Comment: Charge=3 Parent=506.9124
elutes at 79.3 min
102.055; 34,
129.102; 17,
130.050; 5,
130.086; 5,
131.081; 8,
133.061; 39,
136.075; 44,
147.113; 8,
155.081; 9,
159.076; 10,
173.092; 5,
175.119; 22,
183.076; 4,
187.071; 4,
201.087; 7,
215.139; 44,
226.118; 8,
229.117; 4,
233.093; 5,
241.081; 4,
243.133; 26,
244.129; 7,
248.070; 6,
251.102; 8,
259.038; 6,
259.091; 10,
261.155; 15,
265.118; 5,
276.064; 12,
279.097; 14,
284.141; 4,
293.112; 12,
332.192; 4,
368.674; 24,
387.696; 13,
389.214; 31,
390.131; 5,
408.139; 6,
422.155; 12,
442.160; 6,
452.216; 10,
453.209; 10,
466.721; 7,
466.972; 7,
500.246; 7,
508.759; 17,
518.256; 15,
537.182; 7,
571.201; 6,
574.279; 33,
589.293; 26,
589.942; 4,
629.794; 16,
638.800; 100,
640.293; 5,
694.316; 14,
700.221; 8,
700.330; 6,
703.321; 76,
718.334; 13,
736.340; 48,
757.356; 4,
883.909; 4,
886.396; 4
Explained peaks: 175.119 y1, 387.696 y6^2, 452.216 y7^2, 508.759 y8^2, 574.279 y9^2, 638.800 y10^2, 703.321 y11^2, 243.133 b2, 757.356 y6-NH3, 886.396 y7-NH3, 500.246 y8-NH3^2, 629.794 y10-H2O^2, 694.316 y11-H2O^2, 215.139 a2, 390.131 EEM internal, 102.055 imm E
Peptide call: IEEMLENAERER - 99%
Modified residues: none; Elemental formula: C61H103N19O24S; Theoretical neutral mass: 1517.7144 Da; Mass error: +0.6 ppm; Matched intensity: 44%; Source protein: Double-strand break repair protein MRE11 (MRE11, P49959); Species: Homo sapiens; Neutral mass: 1517.715 Da; Order not fixed by the main ion series: N7-E11

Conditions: In terms of species, the sample is from Homo sapiens. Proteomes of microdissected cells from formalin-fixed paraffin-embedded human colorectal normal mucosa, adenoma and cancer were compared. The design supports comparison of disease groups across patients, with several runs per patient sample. Conditions of this sample: material: colorectal tissue, microdissected cells (FFPE); clinical group: adenoma. Cleavage enzyme: trypsin. Method used for fragmentation: HCD.